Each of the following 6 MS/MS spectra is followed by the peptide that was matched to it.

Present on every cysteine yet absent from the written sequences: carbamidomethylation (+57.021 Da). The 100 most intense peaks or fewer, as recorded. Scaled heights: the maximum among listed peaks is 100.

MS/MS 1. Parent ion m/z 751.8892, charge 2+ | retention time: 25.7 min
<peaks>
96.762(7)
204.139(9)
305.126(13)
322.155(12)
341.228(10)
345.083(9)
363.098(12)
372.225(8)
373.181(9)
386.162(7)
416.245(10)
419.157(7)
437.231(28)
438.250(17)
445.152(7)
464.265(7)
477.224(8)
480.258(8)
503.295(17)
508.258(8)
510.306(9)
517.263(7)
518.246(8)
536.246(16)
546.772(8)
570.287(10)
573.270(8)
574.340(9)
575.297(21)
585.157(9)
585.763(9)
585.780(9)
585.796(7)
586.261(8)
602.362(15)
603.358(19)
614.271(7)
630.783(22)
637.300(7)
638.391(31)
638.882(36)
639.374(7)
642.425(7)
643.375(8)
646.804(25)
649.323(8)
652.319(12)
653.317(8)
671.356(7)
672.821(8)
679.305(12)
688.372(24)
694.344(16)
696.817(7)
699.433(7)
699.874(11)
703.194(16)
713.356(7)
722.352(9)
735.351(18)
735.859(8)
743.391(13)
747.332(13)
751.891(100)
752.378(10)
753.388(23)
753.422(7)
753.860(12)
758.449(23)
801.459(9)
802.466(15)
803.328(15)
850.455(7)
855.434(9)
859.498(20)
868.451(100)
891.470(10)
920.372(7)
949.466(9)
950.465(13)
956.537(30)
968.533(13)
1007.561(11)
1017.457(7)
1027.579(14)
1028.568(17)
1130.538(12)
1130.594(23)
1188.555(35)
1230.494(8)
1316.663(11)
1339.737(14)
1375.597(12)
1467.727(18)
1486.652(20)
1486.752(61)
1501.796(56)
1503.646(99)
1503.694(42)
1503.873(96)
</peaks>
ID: CDSLAQEGLLATPK, probability 90%
Mods: only the fixed ones | Bond coverage: 6 of 13 | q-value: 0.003
Annotated peaks: {"345.083": "b3-18", "363.098": "b3", "416.245": "y4", "642.425": "y6", "699.433": "y7", "956.537": "y9", "1027.579": "y10"}

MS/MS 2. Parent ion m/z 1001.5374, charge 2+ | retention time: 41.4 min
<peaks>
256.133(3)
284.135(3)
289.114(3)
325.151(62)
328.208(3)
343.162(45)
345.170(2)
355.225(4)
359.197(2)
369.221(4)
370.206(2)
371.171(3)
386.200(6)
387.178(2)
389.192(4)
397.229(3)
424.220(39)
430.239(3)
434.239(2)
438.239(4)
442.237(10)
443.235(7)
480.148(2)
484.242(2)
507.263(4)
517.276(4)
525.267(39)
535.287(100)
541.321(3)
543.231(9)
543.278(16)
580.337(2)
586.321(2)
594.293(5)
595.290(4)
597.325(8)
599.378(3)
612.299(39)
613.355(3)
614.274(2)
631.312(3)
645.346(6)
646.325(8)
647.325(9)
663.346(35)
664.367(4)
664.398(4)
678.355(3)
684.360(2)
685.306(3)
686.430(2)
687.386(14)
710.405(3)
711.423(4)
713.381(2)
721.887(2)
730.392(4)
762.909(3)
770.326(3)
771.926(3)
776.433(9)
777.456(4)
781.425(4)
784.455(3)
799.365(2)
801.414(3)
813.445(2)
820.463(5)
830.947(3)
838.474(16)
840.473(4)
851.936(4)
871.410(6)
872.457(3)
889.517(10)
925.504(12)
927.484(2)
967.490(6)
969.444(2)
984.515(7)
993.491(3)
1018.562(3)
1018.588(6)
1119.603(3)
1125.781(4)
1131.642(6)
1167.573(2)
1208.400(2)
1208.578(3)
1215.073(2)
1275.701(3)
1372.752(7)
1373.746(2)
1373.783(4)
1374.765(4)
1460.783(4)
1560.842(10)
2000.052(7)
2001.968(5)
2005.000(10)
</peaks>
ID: [Acetyl]-AAASVTSPGSLELLQPGFSK, probability 99%
Mods: acetylation on the N-terminus | Bond coverage: 13 of 19 | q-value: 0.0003
Annotated peaks: {"256.133": "b3", "325.151": "b4-18", "343.162": "b4", "359.197": "int(ASVT)", "424.220": "b5-18", "438.239": "y4", "442.237": "b5", "484.242": "int(PGSLE)", "517.276": "y5-18", "525.267": "b6-18", "535.287": "y5", "543.278": "b6", "597.325": "int(PGSLEL)", "612.299": "b7-18", "645.346": "y6-18", "646.325": "y6-17", "663.346": "y6", "678.355": "y13-17(2+)", "721.887": "y14-17(2+)", "730.392": "y14(2+)", "771.926": "y15-18(2+)", "776.433": "y7", "871.410": "b10", "889.517": "y8", "984.515": "b11", "1018.562": "y9", "1131.642": "y10", "1275.701": "y12", "1372.752": "y13", "1373.746": "y13+i", "1560.842": "y15"}

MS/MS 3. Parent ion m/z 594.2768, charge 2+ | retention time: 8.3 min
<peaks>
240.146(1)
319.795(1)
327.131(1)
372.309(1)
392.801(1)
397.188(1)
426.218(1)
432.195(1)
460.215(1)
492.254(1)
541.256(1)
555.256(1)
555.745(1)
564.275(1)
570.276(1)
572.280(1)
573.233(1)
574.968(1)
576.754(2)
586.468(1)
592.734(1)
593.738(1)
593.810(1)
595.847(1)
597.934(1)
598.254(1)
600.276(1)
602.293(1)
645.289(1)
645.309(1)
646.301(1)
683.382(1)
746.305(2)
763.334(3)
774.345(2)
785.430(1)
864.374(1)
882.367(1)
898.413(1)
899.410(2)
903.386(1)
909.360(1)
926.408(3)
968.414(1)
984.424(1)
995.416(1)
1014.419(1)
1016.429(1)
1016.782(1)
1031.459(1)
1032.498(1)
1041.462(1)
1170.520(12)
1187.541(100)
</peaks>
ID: RQEEGYYSR, probability 90%
Mods: none | Bond coverage: 7 of 8 | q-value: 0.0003
Annotated peaks: {"397.188": "b3-17", "570.276": "y4-18", "572.280": "a5", "600.276": "b5", "645.309": "y5", "746.305": "b6-17", "763.334": "b6", "774.345": "y6", "898.413": "a7", "903.386": "y7", "926.408": "b7", "995.416": "b8-18", "1014.419": "y8-17", "1031.459": "y8"}

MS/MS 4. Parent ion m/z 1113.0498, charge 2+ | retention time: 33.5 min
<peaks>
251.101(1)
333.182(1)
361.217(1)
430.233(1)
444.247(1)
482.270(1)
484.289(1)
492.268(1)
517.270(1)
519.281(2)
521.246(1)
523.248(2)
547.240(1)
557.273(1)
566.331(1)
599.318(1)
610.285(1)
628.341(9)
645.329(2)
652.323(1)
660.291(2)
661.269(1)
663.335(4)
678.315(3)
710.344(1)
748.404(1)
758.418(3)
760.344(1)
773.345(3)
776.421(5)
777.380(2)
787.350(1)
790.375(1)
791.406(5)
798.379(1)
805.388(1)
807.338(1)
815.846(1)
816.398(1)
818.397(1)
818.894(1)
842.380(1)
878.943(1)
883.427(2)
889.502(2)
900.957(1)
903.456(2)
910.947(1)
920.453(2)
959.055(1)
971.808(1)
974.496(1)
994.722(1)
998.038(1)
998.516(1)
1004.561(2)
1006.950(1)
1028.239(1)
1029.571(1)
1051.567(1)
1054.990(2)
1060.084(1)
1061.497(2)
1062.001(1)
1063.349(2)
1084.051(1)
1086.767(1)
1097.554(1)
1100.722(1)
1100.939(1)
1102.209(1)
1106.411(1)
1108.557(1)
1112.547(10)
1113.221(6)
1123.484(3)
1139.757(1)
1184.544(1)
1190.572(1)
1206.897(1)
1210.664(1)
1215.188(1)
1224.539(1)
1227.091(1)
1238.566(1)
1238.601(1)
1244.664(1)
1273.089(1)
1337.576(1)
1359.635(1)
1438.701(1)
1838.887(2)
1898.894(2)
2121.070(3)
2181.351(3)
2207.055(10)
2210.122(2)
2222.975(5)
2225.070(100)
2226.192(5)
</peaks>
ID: SLGELYILNVNDTQETCQK, probability 90%
Mods: only the fixed ones | Bond coverage: 5 of 18 | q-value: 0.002
Annotated peaks: {"645.329": "b6-18", "663.335": "b6", "758.418": "b7-18", "776.421": "b7", "889.502": "b8", "910.947": "y15-18(2+)", "1123.484": "y9", "1838.887": "y15", "2225.070": "prec"}

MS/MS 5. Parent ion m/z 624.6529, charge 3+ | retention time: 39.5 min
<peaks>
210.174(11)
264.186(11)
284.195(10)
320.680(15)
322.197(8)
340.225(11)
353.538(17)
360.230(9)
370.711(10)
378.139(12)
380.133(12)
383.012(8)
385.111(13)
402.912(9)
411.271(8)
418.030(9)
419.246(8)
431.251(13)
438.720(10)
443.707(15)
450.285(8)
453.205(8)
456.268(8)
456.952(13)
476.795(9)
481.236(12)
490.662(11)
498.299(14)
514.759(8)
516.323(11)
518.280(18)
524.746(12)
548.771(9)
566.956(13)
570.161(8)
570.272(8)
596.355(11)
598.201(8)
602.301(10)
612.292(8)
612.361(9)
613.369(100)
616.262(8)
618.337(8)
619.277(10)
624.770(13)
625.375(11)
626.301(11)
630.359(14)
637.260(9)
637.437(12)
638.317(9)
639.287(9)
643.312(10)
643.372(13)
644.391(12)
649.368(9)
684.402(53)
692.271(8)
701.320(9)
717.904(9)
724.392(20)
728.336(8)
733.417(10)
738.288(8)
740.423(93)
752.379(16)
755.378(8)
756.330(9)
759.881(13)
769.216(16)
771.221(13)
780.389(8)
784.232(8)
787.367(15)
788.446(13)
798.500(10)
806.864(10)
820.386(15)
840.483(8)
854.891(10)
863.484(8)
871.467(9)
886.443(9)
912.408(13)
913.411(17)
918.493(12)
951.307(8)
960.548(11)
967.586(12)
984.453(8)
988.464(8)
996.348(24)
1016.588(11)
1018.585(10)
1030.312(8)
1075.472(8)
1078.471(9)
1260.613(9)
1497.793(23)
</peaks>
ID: LSHDWLCYLAPEIVR, probability 99%
Mods: only the fixed ones | Bond coverage: 8 of 14 | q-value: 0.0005
Annotated peaks: {"453.205": "b4", "498.299": "y4-18", "516.323": "y4", "613.369": "y5", "639.287": "b5", "684.402": "y6", "752.379": "b6", "912.408": "b7", "960.548": "y8", "1075.472": "b8"}

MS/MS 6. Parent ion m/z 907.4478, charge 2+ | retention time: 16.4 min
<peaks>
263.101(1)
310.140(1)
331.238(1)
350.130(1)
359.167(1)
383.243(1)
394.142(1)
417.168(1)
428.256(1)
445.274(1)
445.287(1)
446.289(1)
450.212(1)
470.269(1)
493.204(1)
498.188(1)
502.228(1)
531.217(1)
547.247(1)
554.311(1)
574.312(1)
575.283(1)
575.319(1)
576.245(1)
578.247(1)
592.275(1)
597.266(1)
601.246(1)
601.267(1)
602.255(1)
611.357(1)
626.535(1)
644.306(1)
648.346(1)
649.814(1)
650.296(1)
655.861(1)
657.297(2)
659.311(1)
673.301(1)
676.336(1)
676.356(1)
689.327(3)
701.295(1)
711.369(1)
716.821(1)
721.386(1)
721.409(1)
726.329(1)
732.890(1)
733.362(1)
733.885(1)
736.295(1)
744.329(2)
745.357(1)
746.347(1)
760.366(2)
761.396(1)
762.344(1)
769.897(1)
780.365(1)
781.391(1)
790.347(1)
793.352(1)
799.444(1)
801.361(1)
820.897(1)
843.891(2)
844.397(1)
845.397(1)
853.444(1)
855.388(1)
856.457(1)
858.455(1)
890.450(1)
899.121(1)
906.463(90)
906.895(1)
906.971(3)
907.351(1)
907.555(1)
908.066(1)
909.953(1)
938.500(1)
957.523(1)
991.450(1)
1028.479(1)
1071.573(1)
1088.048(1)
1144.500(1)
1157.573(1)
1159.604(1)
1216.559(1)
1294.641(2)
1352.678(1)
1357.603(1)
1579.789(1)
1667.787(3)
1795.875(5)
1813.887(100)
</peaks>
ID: SFDLGHSGGTGQSISVHK, probability 90%
Mods: none | Bond coverage: 11 of 17 | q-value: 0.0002
Annotated peaks: {"350.130": "b3", "383.243": "y3", "470.269": "y4", "502.228": "b5-18", "657.297": "b6", "676.336": "y14(2+)", "726.329": "b7-18", "732.890": "y15(2+)", "744.329": "b7", "781.391": "y16-18(2+)", "801.361": "b8", "938.500": "y9-18", "1144.500": "b12", "1157.573": "y12", "1294.641": "y13", "1579.789": "y16", "1667.787": "b17", "1813.887": "prec"}

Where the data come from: The biological material was derived from Mus musculus. Recorded for this sample: material: bone marrow myeloma cells; treatment: immunoprecipitation with anti-YBX1 antibody; extract: YBX1 immunoprecipitate, in-gel trypsin digest. Enzyme used for proteolysis: trypsin. Acquisition details: instrument Q Exactive HF, fragmentation CID.